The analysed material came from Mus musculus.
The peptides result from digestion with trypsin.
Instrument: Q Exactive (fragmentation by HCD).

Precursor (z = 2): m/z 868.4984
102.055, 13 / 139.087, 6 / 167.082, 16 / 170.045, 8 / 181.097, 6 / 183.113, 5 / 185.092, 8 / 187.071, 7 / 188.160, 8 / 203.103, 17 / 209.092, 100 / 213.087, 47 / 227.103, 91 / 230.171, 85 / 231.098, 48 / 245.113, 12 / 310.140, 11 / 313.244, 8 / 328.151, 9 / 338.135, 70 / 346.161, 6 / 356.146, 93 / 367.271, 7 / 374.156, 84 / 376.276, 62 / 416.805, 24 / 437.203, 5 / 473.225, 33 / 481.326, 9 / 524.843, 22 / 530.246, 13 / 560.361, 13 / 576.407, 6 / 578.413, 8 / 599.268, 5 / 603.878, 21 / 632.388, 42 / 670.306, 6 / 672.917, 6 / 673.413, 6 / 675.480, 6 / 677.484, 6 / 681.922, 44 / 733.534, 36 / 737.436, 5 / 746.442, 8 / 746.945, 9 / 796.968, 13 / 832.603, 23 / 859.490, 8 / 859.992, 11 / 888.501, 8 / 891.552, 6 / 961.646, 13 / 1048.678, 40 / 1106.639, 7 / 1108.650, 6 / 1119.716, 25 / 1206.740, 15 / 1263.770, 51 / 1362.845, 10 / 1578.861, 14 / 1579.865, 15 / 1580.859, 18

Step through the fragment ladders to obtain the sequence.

The precursor m/z of 868.4984 at charge 2+ translates to a neutral mass of 1734.982 Da.

Here is the y series, read from the C-terminus and starting from water plus a proton (19.018):
y1 376.276: +357.258 = K(+229.16)
y2 733.534: +357.258 = K(+229.16)
y3 832.603: +99.069 = V
y4 961.646: +129.043 = E
y5 1048.678: +87.032 = S
y6 1119.716: +71.038 = A
y7 1206.740: +87.024 = S
y8 1263.770: +57.030 = G
y9 1362.845: +99.075 = V
Delta mass, final y ion to intact peptide (MH+): 373.14 = residues left unassigned

In the b series, reading runs from the N-terminus and begins at a proton (1.007):
b2 245.113: +244.106 = a gap, perhaps F + P, or L/I + M, or M(+15.99) + P
b3 374.156: +129.043 = E
b4 473.225: +99.069 = V
b5 530.246: +57.021 = G

Result: [gap 244.106]EVGSASEVK[TMT6plex]K[TMT6plex], incomplete where a mass is shown.

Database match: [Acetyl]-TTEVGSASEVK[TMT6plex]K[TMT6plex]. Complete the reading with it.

The gap of 244.106 is [Acetyl]-TT, calculated 244.106.
The whole peptide comes to 1734.977 Da, against 1734.982 measured.

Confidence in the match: 99%
Explained peaks: 102.055 immonium E, 203.103 internal-TE-CO, 213.087 internal-TE-H2O, 227.103 b2-H2O, 230.171 cleaved tag, 231.098 internal-TE, 245.113 b2, 346.161 a3, 356.146 b3-H2O, 374.156 b3, 376.276 y1, 473.225 b4, 530.246 b5, 560.361 y6²⁺, 599.268 b6-H2O, 603.878 y7²⁺, 632.388 y8²⁺, 670.306 b7-H2O, 672.917 y9-H2O²⁺, 673.413 y9-NH3²⁺, 681.922 y9²⁺, 733.534 y2, 737.436 y10-H2O²⁺, 746.442 y10²⁺, 746.945 y10²⁺ isotope, 796.968 y11²⁺, 832.603 y3, 859.490 precursor-H2O²⁺, 859.992 precursor-NH3²⁺, 961.646 y4, 1048.678 y5, 1119.716 y6, 1206.740 y7, 1263.770 y8, 1362.845 y9